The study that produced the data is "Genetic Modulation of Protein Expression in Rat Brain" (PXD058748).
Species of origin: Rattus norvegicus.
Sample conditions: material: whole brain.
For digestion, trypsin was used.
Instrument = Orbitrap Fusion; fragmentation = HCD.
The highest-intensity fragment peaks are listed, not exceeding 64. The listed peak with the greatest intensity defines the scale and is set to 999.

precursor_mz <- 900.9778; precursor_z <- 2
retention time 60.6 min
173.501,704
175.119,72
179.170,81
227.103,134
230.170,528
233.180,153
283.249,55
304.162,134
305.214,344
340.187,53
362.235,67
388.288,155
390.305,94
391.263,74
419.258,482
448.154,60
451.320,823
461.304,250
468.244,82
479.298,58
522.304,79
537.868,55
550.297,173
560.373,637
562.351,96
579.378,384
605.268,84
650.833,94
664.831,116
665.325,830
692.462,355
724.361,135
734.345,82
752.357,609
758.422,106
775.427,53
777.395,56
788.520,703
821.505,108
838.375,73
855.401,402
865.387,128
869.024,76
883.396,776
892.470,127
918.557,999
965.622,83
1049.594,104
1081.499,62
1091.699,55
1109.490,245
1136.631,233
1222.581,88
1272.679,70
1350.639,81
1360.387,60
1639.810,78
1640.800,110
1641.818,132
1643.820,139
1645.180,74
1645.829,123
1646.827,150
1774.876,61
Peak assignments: 451.320 (y1 +K(+304.21)), 579.378 (y2 +Q), 692.462 (y3 +L), 821.505 (y4 +E), 918.557 (y5 +P), 1049.594 (y6 +M), 1136.631 (y7 +S), 419.258 (b1 +(+304.21)-N), 550.297 (b2 +M), 665.325 (b3 +D), 752.357 (b4 +S), 883.396 (b5 +M), 1109.490 (b7 +PE), 1222.581 (b8 +L), 1350.639 (b9 +Q), 562.351 (y2-NH3), 734.345 (b4-H2O), 865.387 (b5-H2O), 391.263 (a1), 522.304 (a2), 724.361 (a4), 855.401 (a5), 1081.499 (a7), 892.470 (precursor-NH3 2+), 227.103 (int PE), 340.187 (int PEL), 468.244 (int PELQ), 305.214 (cleaved tag)
Top hit: (+304.21)-NMDSMPELQK(+304.21) (confidence 0.99)
Mods: a TMTpro tag on the N-terminus and a TMTpro tag on K10
Calculated monoisotopic mass: 1799.9407 Da
Error: +0.2 ppm
Bond coverage: 9 of 9
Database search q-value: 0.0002
Organism: Rattus norvegicus